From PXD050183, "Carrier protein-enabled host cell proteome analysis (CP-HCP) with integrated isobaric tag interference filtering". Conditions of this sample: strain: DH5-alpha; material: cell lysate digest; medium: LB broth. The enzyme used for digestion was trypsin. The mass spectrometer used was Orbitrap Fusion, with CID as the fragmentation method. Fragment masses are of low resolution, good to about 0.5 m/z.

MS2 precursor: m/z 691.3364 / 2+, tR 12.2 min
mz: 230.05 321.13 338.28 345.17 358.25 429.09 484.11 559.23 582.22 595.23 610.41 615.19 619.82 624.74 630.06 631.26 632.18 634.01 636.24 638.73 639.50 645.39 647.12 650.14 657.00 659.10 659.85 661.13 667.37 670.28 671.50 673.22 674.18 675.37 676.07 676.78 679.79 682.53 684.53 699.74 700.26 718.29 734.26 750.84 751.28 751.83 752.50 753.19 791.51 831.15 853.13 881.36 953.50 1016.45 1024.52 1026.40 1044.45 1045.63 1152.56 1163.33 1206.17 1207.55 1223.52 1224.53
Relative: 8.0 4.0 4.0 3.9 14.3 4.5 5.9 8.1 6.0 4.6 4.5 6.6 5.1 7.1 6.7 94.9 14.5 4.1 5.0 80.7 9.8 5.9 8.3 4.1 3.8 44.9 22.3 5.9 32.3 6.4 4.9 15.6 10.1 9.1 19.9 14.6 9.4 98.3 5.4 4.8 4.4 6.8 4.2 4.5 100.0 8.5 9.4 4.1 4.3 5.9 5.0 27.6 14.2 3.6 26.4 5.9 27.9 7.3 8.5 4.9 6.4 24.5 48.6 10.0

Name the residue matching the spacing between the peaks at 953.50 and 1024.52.
They sit 71.02 apart, and that matches alanine (A) (residue mass 71.04).

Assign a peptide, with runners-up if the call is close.
[TMT6plex]-QASDSYYYR
Chance of being right: 99%
Lower-ranked matches: none found

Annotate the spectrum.
y2-NH3 = 321.13, y2 = 338.28, b1 = 358.25, y3-NH3 = 484.11, b4 = 631.26, b4 M+1 = 632.18, precursor-H2O++ = 682.53, b5-H2O = 700.26, b5 = 718.29, y5-NH3 = 734.26, y5 = 751.28, b6 = 881.36, y7 = 953.50, a7 = 1016.45, y8 = 1024.52, b7-H2O = 1026.40, b7 = 1044.45, b7 M+1 = 1045.63, b8 = 1207.55

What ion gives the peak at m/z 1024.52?
m/z 1024.52 is identified as y8, representing the last 8 residues (ASDSYYYR), charge 1+.

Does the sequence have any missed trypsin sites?
No, none.

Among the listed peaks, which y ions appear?
y2, y5, y7 and y8.

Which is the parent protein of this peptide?
Protein ElaB (elaB, P0AEH7), residues 56 to 64.